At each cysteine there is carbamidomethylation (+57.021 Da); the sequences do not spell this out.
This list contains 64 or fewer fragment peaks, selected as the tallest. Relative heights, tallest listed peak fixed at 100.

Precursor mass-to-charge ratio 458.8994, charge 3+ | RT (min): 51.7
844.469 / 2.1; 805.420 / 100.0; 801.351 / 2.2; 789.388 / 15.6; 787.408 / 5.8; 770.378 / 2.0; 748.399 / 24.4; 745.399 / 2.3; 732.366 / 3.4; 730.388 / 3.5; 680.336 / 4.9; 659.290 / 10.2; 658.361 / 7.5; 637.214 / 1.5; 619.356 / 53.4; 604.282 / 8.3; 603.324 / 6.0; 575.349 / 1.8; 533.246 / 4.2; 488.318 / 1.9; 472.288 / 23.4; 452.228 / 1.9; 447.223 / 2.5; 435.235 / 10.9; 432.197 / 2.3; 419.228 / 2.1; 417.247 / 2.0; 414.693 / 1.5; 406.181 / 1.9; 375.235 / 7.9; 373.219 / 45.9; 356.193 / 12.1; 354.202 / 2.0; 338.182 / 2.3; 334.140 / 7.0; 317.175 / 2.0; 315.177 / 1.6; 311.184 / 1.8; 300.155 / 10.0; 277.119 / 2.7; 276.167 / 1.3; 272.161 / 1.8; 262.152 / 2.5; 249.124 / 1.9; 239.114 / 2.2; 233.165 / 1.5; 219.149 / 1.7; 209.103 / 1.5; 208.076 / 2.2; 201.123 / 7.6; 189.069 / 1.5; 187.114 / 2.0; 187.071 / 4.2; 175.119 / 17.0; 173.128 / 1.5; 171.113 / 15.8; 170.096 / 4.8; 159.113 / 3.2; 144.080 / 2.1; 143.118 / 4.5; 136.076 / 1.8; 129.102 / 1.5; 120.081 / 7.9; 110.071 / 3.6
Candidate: DITHVNM(ox)LPYR (confidence 90%)
Precursor error: +0.1 ppm; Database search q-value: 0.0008; Measured neutral mass: 1373.676 Da; Stretches of unproven order: D1-N6, M7-L8
Ion assignments: 175.119 y1, 435.235 y3, 201.123 a2, 680.336 b6, 110.071 immonium H, 745.399 y6-CH4SO, 338.182 y2, 844.469 y7-CH4SO, 136.076 immonium Y
Probably co-isolated: LGEFVPTR (2+, m/z 459.76): 171.113 b2, 276.167 y2, 300.155 b3, 373.219 y3, 447.223 b4, 472.288 y4, 619.356 y5, 748.399 y6, 805.420 y7

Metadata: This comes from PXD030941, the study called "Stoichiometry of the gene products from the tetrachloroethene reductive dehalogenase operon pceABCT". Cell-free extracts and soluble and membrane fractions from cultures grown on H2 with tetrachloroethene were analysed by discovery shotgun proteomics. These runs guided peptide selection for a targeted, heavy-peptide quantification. Digestion of the proteins employed trypsin. Mass spectrometer: Orbitrap Exploris 480.